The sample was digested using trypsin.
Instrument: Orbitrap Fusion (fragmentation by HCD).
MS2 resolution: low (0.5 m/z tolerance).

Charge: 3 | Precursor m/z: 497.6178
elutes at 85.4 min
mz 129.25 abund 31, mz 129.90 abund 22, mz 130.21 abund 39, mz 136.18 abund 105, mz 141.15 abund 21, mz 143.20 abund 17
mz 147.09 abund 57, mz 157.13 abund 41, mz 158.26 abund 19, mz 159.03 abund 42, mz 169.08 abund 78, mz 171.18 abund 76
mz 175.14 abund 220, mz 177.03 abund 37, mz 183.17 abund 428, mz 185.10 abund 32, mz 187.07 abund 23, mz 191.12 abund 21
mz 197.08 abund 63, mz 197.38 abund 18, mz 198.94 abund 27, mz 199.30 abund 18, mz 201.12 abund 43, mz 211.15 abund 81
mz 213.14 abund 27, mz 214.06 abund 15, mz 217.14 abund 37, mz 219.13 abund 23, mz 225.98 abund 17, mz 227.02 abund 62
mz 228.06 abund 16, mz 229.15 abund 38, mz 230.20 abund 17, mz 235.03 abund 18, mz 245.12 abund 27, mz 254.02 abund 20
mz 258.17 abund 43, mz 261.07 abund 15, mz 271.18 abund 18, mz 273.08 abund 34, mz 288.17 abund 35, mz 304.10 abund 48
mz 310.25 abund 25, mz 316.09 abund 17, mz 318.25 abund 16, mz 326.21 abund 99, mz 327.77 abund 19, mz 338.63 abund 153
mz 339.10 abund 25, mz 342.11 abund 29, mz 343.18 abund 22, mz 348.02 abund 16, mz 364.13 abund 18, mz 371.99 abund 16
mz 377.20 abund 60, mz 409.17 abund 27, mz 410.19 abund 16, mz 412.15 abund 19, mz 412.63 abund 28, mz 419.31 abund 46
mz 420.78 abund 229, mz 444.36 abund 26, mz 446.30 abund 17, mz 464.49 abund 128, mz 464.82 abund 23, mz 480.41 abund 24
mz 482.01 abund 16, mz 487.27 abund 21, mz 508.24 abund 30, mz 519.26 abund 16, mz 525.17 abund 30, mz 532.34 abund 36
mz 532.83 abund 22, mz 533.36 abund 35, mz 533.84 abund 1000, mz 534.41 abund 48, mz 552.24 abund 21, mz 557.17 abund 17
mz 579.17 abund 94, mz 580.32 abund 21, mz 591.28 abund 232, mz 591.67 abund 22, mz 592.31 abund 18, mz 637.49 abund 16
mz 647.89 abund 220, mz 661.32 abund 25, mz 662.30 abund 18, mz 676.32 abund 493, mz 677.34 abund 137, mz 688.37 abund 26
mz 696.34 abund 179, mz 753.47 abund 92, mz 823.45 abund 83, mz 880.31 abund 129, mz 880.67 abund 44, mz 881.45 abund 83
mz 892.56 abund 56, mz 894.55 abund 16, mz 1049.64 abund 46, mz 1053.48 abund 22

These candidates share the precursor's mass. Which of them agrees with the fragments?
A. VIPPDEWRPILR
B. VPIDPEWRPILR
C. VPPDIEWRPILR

B, sequence VPIDPEWRPILR. In terms of matched b and y ions, the counts are 9 for A, 11 for B and 9 for C.

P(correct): 99%
Matched peaks: 157.13 y1-H2O, 159.03 immonium W, 169.08 a2, 175.14 y1, 197.08 b2, 288.17 y2, 310.25 b3, 326.21 b6++, 420.78 y6++, 533.84 y8++, 591.28 y9++, 647.89 y10++, 696.34 y11++, 823.45 y6-NH3